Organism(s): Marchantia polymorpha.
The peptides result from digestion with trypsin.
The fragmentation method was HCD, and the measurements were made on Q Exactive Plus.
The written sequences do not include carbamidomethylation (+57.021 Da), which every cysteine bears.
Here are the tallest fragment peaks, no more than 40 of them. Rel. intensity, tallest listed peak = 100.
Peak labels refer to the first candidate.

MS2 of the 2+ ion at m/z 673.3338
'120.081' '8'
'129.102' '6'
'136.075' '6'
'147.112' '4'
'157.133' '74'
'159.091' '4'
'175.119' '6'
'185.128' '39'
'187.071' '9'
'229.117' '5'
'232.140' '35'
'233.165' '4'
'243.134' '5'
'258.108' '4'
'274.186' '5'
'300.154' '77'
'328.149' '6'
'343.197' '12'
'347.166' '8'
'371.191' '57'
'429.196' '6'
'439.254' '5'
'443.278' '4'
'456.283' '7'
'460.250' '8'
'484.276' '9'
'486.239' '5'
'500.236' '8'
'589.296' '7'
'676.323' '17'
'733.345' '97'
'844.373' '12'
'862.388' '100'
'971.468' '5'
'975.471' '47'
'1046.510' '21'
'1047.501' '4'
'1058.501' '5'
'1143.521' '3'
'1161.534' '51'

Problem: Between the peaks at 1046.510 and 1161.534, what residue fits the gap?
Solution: gap=115.024; residue=aspartate (D); residue mass=115.027

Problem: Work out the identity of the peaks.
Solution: 175.119 -> y1, 232.140 -> y2, 347.166 -> y3, 460.250 -> y4, 589.296 -> y5, 676.323 -> y6, 733.345 -> y7, 862.388 -> y8, 975.471 -> y9, 1046.510 -> y10, 1161.534 -> y11, 185.128 -> b2, 300.154 -> b3, 371.191 -> b4, 484.276 -> b5, 844.373 -> y8-H2O, 1143.521 -> y11-H2O, 157.133 -> a2, 343.197 -> a4, 456.283 -> a5, 187.071 -> internal DA, 229.117 -> internal ID, 243.134 -> internal LE, 429.196 -> internal DALE

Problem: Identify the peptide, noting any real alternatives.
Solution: AIDALEGSELDGR
Confidence: 99%